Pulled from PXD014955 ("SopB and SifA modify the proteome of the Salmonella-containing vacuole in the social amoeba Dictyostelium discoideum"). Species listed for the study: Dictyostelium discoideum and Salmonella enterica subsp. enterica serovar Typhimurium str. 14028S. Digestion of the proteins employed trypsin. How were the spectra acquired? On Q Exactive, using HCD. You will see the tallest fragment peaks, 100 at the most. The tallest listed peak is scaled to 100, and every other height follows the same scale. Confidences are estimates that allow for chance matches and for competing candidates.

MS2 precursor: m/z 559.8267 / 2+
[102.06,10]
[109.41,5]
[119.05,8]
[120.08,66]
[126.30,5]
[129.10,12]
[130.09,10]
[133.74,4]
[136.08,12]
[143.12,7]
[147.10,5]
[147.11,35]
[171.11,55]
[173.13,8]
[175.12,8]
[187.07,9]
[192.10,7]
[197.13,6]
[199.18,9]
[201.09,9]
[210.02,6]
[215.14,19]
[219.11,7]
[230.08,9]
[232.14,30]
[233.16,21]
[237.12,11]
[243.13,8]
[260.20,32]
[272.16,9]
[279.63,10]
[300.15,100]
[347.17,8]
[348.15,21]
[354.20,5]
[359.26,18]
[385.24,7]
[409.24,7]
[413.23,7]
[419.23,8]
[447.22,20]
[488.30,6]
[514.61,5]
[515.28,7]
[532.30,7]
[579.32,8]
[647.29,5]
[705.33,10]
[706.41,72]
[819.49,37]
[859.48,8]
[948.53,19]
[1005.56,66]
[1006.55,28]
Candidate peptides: {"IGEIFAEVLK": "99%"}
Modifications: none
Mass error: +0.5 ppm
Explained intensity: 71%
Cleavages seen: 8 of 9
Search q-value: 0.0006
Source protein: Uncharacterized protein (DDB_G0290465, Q54G31)
Organism: Dictyostelium discoideum
Order not shown by the fragments: F5-A6
Ion assignments: imm. E (102.06) | imm. F (120.08) | y1-H2O (129.10) | y1-NH3 (130.09) | a2 (143.12) | y1 (147.11) | b2 (171.11) | int. GE (187.07) | int. AE (201.09) | int. EI-CO (215.14) | int. FA (219.11) | int. EI (243.13) | y2 (260.20) | a3 (272.16) | b3 (300.15) | int. FAE (348.15) | y3 (359.26) | a4 (385.24) | b4 (413.23) | int. GEIF (447.22) | y4 (488.30) | y6 (706.41) | y7 (819.49) | y8 (948.53) | y9 (1005.56)